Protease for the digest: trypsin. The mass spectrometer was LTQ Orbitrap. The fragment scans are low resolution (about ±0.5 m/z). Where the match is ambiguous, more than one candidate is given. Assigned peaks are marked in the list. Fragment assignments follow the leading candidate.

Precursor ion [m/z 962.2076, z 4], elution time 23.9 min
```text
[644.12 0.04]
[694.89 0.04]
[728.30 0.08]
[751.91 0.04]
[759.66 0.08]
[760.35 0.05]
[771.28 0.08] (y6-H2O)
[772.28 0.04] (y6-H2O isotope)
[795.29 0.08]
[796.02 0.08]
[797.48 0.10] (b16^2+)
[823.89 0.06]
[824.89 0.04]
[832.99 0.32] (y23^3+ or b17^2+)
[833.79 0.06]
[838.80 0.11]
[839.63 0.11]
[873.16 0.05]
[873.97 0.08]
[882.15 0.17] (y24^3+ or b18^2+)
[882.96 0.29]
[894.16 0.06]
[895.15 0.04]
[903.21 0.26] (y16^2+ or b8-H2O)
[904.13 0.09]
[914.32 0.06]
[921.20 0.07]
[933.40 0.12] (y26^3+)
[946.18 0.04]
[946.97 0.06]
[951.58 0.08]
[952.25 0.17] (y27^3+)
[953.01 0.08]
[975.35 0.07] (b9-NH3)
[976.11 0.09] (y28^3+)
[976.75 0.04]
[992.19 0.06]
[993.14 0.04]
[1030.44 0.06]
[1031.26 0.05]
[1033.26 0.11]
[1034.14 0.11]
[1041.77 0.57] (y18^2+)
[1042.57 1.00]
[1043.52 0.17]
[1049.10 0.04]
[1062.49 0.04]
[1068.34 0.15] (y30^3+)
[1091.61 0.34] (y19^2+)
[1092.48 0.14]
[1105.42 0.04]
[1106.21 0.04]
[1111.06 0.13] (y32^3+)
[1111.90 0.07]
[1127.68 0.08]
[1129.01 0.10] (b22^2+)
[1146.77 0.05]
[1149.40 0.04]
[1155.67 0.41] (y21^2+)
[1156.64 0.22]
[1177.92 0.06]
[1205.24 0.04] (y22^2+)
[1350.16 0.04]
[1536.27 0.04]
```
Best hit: EWSLGANYAGGPFSVGAVYDQSNQTTIATADNKEQR
Confidence: near certain
Formula: C166H249N47O59
Calculated monoisotopic mass: 3844.7929 Da
Precursor error: +2.2 ppm
Matched intensity: 42%
Cleavages seen: 11 of 35
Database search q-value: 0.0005
Neutral mass: 3844.801 Da
Residues the ladder does not order: E1-L4, G5-A6, N7-Y8, G11-S14, Y19-S22, N23-R36